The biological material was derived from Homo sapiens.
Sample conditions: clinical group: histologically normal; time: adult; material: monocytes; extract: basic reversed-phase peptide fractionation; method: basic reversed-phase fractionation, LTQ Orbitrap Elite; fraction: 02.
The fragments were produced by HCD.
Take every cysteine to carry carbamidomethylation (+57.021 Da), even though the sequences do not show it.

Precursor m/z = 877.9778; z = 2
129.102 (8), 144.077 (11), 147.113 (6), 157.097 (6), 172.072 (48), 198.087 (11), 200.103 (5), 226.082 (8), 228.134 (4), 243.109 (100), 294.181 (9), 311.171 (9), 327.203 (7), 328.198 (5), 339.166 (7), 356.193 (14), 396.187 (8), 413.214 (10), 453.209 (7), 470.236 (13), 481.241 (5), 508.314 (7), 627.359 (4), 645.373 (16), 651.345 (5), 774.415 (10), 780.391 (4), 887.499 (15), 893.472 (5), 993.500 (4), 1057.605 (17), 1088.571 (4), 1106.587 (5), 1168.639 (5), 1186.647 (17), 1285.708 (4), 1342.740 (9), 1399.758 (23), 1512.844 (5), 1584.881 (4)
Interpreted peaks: 147.113 (y1) | 294.181 (y2) | 508.314 (y4) | 645.373 (y5) | 774.415 (y6) | 887.499 (y7) | 1057.605 (y9) | 1186.647 (y10) | 1285.708 (y11) | 1342.740 (y12) | 1399.758 (y13) | 1512.844 (y14) | 172.072 (b1) | 243.109 (b2) | 356.193 (b3) | 413.214 (b4) | 470.236 (b5) | 129.102 (y1-H2O) | 627.359 (y5-H2O) | 1168.639 (y10-H2O) | 226.082 (b2-NH3) | 339.166 (b3-NH3) | 396.187 (b4-NH3) | 453.209 (b5-NH3) | 144.077 (a1) | 328.198 (a3) | 157.097 (int. GV) | 228.134 (int. LGG) | 327.203 (int. LGGV) | 481.241 (int. LEHT)
Sequence: [Carbamyl]-QALGGVEGILEHTLFK - confident, 99%
PTMs: carbamylation on the N-terminus
Formula: C79H127N21O24
From protein: Pre-mRNA-processing-splicing factor 8 (PRPF8, Q6P2Q9)
Residues: 1476-1491
Protein's organism: Homo sapiens
Precursor neutral mass: 1753.941 Da
Stretches of unproven order: G8-I9, T13-L14